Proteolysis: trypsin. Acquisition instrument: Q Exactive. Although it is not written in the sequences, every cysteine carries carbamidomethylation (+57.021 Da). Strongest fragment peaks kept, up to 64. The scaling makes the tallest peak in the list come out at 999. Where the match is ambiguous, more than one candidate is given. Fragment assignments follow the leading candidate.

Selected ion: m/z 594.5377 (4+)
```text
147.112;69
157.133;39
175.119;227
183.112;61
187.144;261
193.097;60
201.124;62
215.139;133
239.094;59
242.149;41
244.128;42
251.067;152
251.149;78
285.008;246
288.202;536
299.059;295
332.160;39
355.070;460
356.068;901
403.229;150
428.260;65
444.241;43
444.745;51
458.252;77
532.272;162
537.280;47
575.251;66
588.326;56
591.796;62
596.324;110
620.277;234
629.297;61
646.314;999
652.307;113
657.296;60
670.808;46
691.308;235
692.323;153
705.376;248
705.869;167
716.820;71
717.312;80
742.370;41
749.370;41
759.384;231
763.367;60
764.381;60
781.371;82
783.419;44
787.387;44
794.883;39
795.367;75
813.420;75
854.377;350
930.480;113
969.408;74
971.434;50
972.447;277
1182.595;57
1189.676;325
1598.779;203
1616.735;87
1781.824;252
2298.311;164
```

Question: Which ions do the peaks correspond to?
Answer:
ion	m/z
y1	175.119
y2	288.202
y3	403.229
y4	532.272
y5	646.314
b5	620.277
b6	691.308
b7	854.377
b8	969.408
b14	1616.735
y6-NH3	742.370
a2	193.097

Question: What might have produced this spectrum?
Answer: GYRQDAYDGKDYIALNEDLR - 0.99

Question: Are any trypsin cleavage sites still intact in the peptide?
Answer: Missed cleavage count: 2; located after R3 and K10.

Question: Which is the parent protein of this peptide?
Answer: HLA class I histocompatibility antigen, A alpha chain (HLA-A, P04439), residues 136 to 155.